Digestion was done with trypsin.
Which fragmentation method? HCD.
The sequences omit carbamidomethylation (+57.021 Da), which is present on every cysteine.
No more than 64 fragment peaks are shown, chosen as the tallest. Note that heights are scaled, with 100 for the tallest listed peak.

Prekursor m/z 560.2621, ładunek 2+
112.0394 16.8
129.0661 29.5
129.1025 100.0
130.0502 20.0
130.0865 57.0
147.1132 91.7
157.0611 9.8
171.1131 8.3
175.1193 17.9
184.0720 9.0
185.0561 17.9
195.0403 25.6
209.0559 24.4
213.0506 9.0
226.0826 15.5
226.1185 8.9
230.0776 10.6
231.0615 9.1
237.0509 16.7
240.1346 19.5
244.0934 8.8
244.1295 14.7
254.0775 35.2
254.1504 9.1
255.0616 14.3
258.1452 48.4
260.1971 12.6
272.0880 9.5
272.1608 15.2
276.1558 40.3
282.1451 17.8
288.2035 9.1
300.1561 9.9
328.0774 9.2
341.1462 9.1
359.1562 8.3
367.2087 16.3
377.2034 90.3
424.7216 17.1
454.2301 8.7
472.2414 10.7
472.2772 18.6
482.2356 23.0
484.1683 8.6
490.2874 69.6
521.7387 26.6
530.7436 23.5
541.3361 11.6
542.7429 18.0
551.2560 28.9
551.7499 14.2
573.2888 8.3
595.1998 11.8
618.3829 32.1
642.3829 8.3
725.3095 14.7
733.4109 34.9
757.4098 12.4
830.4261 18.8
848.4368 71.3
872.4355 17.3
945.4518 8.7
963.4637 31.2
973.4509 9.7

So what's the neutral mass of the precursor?
The neutral mass is 1118.510 Da, from (m/z − 1.00728) × 2.

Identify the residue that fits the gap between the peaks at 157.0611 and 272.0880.
The observed gap, 115.0269, agrees with the residue mass of aspartate (D), 115.0269.

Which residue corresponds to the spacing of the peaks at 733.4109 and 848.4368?
The gap equals 115.0259 and corresponds to aspartate (D), which has a residue mass of 115.0269.

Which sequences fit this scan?
* (ac)-NDDDKLTEK (confidence 0.99)

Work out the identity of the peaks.
129.0661: a(1); 129.1025: y(1)-H2O; 130.0865: y(1)-NH3; 147.1132: y(1); 157.0611: b(1); 231.0615: internal DD; 244.0934: a(2); 244.1295: internal DK; 254.0775: b(2)-H2O; 255.0616: b(2)-NH3; 258.1452: y(2)-H2O; 272.0880: b(2); 276.1558: y(2); 359.1562: internal DDK; 367.2087: y(6)^2; 377.2034: y(3); 424.7216: y(7)^2; 472.2414: internal DDKL; 472.2772: y(4)-H2O; 482.2356: y(8)^2; 490.2874: y(4); 551.2560: parent-H2O^2; 551.7499: parent-NH3^2; 618.3829: y(5); 725.3095: b(6)-H2O; 733.4109: y(6); 830.4261: y(7)-H2O; 848.4368: y(7); 945.4518: y(8)-H2O; 963.4637: y(8)

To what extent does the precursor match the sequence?
The calculated m/z equals 560.2619; accordingly, the error equals +0.4 ppm.

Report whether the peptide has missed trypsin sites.
Uncut after K5; total 1.

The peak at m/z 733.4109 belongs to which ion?
Ion y(6) is the peak at m/z 733.4109: the last 6 residues (DKLTEK), charge 1+.